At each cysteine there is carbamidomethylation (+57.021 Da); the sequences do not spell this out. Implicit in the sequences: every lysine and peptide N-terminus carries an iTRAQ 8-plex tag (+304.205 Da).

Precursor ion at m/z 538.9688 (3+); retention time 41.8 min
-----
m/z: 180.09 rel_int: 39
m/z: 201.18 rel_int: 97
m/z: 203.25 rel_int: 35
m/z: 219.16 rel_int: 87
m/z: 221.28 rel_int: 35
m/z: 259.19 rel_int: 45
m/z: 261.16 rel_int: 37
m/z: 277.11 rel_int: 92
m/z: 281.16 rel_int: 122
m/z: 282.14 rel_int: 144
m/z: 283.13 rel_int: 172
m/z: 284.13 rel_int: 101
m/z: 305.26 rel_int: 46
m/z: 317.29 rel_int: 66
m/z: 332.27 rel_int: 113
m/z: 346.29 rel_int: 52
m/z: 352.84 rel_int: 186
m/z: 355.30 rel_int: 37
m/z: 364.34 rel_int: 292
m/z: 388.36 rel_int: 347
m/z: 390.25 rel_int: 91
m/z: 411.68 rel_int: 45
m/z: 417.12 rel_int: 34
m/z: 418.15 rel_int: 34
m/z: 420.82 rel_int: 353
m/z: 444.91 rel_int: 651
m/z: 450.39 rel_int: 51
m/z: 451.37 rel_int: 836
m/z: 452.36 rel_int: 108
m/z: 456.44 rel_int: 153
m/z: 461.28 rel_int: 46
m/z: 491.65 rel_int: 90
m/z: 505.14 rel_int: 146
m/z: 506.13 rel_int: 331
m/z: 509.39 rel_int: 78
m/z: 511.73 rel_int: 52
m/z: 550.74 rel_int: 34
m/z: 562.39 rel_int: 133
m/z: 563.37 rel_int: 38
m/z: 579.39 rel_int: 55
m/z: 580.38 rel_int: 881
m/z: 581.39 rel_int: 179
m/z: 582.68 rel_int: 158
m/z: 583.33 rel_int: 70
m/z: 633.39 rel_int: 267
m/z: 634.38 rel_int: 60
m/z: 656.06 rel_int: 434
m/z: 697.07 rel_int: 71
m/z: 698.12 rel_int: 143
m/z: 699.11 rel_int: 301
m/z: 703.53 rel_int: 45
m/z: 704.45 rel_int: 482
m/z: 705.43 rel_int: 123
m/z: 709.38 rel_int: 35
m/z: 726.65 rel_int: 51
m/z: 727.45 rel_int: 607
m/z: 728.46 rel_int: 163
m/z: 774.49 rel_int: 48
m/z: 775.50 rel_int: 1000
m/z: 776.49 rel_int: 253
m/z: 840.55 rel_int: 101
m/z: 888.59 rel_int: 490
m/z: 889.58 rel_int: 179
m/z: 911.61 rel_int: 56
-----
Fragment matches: 352.84 = b4²⁺; 364.34 = y3²⁺; 388.36 = b5²⁺; 420.82 = y4²⁺; 444.91 = b6²⁺; 451.37 = y1; 452.36 = y1 isotope; 456.44 = y5²⁺; 491.65 = y6²⁺; 509.39 = b7-H2O²⁺; 562.39 = y2-H2O; 580.38 = y2; 581.39 = y2 isotope; 633.39 = b3; 634.38 = b3 isotope; 704.45 = b4; 705.43 = b4 isotope; 709.38 = y3-H2O; 727.45 = y3; 728.46 = y3 isotope; 775.50 = b5; 776.49 = b5 isotope; 840.55 = y4; 888.59 = b6; 889.58 = b6 isotope; 911.61 = y5
What it could be:
#1 DNVAALM(ox)EK	near certain
Modifications: oxidation on M7
Chemical formula: C55[13C]14H119N17[15N]2O22S
Precursor mass error: -3.9 ppm

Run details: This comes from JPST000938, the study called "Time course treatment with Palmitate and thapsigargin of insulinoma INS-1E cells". Material from Rattus rattus was analysed. Sample conditions: material: INS-1E insulinoma cells; strain: INS-1E. Protease for the digest: trypsin. Acquired on LTQ Orbitrap Velos with CID. Fragment tolerance: 0.5 m/z.